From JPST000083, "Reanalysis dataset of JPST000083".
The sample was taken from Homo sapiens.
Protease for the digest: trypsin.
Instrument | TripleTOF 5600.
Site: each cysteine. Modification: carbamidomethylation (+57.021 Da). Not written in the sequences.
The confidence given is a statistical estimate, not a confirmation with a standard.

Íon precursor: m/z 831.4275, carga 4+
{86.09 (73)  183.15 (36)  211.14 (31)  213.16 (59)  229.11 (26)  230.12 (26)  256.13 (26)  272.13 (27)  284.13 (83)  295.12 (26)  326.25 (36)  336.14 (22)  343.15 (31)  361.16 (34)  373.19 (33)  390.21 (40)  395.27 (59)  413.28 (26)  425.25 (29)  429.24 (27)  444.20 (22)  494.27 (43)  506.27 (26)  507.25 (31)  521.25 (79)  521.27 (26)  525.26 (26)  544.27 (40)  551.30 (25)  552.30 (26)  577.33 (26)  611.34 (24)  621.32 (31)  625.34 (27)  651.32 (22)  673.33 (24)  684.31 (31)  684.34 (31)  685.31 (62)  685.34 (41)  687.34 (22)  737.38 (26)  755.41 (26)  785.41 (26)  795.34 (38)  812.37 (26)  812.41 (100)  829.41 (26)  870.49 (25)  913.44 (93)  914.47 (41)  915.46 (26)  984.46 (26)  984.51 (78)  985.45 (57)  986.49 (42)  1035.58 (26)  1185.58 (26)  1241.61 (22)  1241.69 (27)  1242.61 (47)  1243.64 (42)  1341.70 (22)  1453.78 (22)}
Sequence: VLLSICSLLTDCNPADPLVGSIATQYMTNR, highly likely, 90%
PTMs: only the fixed ones; Chemical formula: C142H236N38O47S3; Error: +12.1 ppm; Observed mass: 3321.681 Da; Stretches of unproven order: V1-L2, I5-V19, G20-I22, T28-R30
Labelled peaks:
immonium L/I 86.09
b2 213.16
y2-NH3 272.13
b3 326.25
y3 390.21
b4-H2O 395.27
b4 413.28
y4 521.25
y5 684.31
b7-H2O 755.41
y6-NH3 795.34
y6 812.37
y7 913.44
y8 984.46
y11 1241.61